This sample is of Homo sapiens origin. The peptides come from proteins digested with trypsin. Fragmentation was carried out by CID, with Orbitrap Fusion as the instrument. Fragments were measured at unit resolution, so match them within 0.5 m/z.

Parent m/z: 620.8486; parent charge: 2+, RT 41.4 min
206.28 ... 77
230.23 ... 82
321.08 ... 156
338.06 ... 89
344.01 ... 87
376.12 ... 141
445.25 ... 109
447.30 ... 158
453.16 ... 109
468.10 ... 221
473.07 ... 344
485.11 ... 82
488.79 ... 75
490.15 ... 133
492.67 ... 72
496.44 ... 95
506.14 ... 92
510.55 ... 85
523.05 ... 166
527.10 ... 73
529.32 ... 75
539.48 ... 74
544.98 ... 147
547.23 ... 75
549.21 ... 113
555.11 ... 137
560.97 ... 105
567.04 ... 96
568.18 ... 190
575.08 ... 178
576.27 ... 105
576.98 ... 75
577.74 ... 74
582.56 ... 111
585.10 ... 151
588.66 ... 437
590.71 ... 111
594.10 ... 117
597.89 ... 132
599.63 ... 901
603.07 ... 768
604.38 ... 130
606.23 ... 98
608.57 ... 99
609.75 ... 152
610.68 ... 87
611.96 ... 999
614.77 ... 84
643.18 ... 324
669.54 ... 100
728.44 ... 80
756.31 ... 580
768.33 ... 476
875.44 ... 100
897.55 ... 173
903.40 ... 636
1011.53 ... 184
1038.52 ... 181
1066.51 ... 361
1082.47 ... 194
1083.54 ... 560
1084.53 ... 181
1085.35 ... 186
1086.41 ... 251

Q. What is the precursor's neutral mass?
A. 1239.683 Da = 2 × (m/z − 1.00728).

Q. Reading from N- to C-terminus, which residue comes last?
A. Residue: arginine (R).

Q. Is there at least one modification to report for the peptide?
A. Yes: a TMT 6/10/11-plex tag on the N-terminus and acetylation on K3.

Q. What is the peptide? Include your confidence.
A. (tmt)-NEK(ac)LFYR
Confidence: firm
Lower-ranked matches: none

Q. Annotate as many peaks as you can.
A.
  338.06 y2
  485.11 y3
  768.33 y5
  344.01 b1
  473.07 b2
  643.18 b3
  756.31 b4
  903.40 b5
  1066.51 b6
  321.08 y2-NH3
  468.10 y3-NH3
  445.25 a2
  728.44 a4
  875.44 a5
  1038.52 a6
  611.96 p-H2O++

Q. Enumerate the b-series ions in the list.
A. b1, b2, b3, b4, b5 and b6.

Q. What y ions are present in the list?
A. y2, y3 and y5.